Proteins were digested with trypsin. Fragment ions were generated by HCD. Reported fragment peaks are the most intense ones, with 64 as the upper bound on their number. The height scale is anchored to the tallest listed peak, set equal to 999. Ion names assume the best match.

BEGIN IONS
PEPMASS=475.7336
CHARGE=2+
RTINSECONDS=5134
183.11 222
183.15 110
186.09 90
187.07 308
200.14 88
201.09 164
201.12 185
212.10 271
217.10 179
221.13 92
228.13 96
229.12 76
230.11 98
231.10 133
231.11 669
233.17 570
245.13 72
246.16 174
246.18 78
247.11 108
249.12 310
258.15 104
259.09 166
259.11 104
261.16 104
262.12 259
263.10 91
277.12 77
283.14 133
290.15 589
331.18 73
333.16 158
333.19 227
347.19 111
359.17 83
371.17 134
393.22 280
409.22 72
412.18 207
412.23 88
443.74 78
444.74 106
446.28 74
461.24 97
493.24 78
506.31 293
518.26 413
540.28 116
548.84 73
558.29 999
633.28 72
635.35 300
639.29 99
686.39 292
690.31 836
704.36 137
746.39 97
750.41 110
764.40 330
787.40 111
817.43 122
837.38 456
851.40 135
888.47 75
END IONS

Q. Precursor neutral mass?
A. A neutral mass of 949.453 Da follows from (m/z − 1.00728) × 2.

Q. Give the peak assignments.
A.
290.15: y2
518.26: y4
633.28: y5
690.31: y6
837.38: y7
261.16: b2
233.17: a2

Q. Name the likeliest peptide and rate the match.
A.
1. IFGDLDDR (firm)